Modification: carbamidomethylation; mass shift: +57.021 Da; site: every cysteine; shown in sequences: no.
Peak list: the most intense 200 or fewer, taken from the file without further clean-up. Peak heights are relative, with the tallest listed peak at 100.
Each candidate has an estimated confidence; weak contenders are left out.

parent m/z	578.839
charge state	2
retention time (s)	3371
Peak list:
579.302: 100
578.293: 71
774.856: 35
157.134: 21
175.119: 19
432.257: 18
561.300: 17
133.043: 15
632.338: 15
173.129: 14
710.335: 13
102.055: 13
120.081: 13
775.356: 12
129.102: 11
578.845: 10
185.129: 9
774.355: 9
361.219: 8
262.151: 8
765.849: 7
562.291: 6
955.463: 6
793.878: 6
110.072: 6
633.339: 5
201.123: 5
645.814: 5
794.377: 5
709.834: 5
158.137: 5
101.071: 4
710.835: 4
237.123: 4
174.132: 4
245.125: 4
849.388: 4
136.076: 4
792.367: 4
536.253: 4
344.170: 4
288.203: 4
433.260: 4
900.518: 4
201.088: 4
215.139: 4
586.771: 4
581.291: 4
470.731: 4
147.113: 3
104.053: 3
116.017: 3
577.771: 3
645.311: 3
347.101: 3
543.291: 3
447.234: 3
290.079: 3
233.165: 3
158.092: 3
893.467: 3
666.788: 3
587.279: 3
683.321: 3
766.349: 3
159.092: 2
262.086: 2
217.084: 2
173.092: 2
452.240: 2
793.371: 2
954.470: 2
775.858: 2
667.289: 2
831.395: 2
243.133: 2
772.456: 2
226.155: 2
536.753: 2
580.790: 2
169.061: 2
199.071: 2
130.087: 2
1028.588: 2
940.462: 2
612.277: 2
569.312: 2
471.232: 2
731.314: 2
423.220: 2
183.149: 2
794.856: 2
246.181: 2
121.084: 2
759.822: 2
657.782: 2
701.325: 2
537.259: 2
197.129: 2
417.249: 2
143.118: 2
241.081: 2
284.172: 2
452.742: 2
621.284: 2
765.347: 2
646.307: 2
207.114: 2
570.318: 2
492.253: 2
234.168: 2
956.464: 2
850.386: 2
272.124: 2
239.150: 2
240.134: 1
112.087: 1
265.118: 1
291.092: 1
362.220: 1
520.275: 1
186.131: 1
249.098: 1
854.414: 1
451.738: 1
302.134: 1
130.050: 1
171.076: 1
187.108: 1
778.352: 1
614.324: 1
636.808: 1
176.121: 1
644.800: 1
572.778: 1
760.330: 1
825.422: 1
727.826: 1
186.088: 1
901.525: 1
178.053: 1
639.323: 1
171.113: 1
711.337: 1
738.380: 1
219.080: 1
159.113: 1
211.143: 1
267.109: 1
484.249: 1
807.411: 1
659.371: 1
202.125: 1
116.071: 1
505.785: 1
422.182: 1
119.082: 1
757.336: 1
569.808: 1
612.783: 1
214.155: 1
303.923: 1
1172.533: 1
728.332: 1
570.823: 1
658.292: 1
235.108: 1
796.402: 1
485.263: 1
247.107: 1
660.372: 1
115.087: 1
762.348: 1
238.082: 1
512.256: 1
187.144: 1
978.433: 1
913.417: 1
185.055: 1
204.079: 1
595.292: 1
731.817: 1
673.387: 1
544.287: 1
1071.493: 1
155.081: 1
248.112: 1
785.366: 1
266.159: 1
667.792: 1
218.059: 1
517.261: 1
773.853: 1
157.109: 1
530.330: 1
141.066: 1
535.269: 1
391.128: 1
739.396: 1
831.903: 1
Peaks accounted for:
mz,ion
175.119,y1
288.203,y2
417.249,y3
530.330,y4
659.371,y5
772.456,y6
900.518,y7
1028.588,y8
157.109,y1-H2O
158.092,y1-NH3
505.785,y8-H2O 2+
239.150,b2-H2O
240.134,b2-NH3
101.071,Imm-Q
102.055,Imm-E
112.087,Imm-R-NH3
176.121,y1 M+1
901.525,y7 M+1
Candidates, best first:
1. KQQLEIELR (0.90)
PTMs: none
Intensity explained: 8%
Bond coverage: 8 of 8
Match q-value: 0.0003
Protein: Desmoplakin (Dsp, E9Q557)
Organism: Mus musculus
Neutral mass: 1155.663 Da
Another precursor seems to contribute: PKHEFSVDMTCEGCAEAVSR [z=4] - b2 226.155, y2 262.151, y3 361.219, y4 432.257, y5 561.300, y6 632.338, b5 639.323, y7 792.367, b7 825.422, y8 849.388, y9 978.433, b9 1071.493

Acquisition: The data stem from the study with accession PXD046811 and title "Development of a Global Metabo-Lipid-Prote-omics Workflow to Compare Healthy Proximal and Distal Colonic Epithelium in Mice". Sample origin: Mus musculus. Proteolysis was carried out with trypsin. Peptides were fragmented with HCD and the spectra were recorded on Q Exactive HF-X.